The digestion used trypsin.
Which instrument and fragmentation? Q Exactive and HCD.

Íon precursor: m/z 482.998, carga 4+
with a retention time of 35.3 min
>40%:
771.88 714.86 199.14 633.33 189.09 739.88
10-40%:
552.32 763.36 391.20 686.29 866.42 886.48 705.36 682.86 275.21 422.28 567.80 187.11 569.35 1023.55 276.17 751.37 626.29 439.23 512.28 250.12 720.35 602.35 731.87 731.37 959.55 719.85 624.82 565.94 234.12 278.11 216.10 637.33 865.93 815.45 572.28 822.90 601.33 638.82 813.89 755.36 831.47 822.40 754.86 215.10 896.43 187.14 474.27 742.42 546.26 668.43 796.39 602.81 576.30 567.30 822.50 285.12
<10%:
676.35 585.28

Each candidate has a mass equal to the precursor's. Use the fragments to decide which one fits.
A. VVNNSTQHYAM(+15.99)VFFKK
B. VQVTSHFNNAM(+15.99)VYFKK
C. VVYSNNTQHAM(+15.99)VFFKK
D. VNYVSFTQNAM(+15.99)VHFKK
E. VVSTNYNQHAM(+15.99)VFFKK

Answer: E, VVSTNYNQHAM(+15.99)VFFKK. Ion types: b and y; matched: 7 for A, 3 for B, 10 for C, 2 for D and 14 for E.

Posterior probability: 0.99
Peak assignments:
* 771.88 = y12 2+
* 714.86 = y11 2+
* 199.14 = b2
* 633.33 = y10 2+
* 189.09 = ST internal
* 739.88 = y12-CH4SO 2+
* 552.32 = y4-NH3
* 763.36 = y12-NH3 2+
* 886.48 = y7
* 682.86 = y11-CH4SO 2+
* 275.21 = y2
* 422.28 = y3
* 567.80 = y9-NH3 2+
* 187.11 = VS internal
* 569.35 = y4
* 1023.55 = y8
* 276.17 = FK internal
* 512.28 = y8 2+
* 250.12 = NY-CO internal
* 959.55 = y8-CH4SO
* 624.82 = y10-NH3 2+
* 278.11 = NY internal
* 216.10 = TN internal
* 865.93 = y14 2+
* 815.45 = y6
* 822.90 = y13 2+ isotope
* 601.33 = y10-CH4SO 2+
* 813.89 = y13-NH3 2+
* 822.40 = y13 2+
* 576.30 = y9 2+